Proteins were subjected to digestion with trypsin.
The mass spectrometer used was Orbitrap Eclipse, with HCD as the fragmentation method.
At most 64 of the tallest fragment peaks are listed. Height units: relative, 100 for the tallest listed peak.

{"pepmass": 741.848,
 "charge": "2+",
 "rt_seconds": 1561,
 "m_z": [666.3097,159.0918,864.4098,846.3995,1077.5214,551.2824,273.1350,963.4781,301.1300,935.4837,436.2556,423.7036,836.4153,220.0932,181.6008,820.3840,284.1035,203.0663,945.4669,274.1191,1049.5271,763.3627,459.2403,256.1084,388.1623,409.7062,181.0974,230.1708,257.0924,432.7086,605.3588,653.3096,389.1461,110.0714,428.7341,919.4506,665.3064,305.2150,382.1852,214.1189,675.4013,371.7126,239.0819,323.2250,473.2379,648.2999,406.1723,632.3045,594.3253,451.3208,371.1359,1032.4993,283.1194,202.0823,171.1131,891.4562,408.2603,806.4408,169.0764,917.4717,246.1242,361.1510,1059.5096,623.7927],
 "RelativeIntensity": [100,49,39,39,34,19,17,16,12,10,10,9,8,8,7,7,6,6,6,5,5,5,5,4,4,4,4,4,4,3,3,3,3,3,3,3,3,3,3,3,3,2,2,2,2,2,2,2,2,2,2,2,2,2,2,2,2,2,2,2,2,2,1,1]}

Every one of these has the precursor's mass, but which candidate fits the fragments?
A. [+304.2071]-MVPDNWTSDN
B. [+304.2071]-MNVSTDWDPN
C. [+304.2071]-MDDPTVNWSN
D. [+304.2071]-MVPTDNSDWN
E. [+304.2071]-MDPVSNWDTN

Candidate C, [+304.2071]-MDDPTVNWSN. How many b and y ions match? 1 for A, 1 for B, 9 for C, 2 for D and 2 for E.

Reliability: confident
Matched peaks: 666.3097 b3; 159.0918 immonium W; 864.4098 b5; 846.3995 b5-18; 1077.5214 b7; 551.2824 b2; 273.1350 internal-NW-28; 963.4781 b6; 301.1300 internal-NW; 935.4837 a6; 436.2556 b1; 836.4153 a5; 220.0932 y2; 203.0663 y2-17; 945.4669 b6-18; 274.1191 internal-WS; 1049.5271 a7; 763.3627 b4; 256.1084 internal-WS-18; 388.1623 y3-18; 389.1461 y3-17; 305.2150 cleaved tag; 214.1189 internal-VN; 648.2999 b3-18; 406.1723 y3; 202.0823 y2-18; 408.2603 a1; 246.1242 internal-WS-28; 1059.5096 b7-18